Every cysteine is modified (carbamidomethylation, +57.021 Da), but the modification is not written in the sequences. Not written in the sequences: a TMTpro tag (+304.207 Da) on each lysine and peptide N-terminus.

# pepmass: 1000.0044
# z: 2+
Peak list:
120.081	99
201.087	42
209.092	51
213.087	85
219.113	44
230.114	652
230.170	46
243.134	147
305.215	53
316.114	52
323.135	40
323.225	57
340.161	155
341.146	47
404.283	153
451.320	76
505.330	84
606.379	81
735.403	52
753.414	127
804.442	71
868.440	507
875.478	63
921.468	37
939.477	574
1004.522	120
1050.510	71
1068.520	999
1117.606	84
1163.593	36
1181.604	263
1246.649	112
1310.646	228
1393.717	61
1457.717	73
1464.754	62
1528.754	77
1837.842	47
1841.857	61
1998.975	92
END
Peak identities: y2 230.114, b1 404.283, b2 505.330, b3 606.379, b4 753.414, b5 868.440, b6 939.477, b7 1068.520, b8 1181.604, b9 1310.646, b10 1457.717, b11 1528.754, y2-NH3 213.087, y3-H2O 340.161, y3-NH3 341.146, b4-H2O 735.403, b5-CH4SO 804.442, b6-CH4SO 875.478, b6-H2O 921.468, b7-CH4SO 1004.522, b7-H2O 1050.510, b8-CH4SO 1117.606, b8-H2O 1163.593, b9-CH4SO 1246.649, b10-CH4SO 1393.717, b11-CH4SO 1464.754, int(AE) 201.087, int(FA) 219.113, int(EL) 243.134, int(DAE) 316.114, Imm-F 120.081, tag ion 305.215
Peptide candidates:
#1 VTTM[Oxidation]DAELEFAIQPN	high
Calculated monoisotopic mass: 1997.9940 Da; Intensity explained: 92%; Observed mass: 1997.994 Da; Cleavage: one end was not made by the enzyme; Stretches of unproven order: I12-Q13, P14-N15

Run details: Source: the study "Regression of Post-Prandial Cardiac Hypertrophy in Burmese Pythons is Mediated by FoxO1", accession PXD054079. In terms of species, the sample is from Python bivittatus. The sample: material: heart ventricle tissue; mixed: pooled feeding timepoints (TMT multiplex). enzyme=trypsin. The spectra were recorded on Q Exactive HF-X. Fragments with a clear isotope pattern were recalculated as singly charged ions.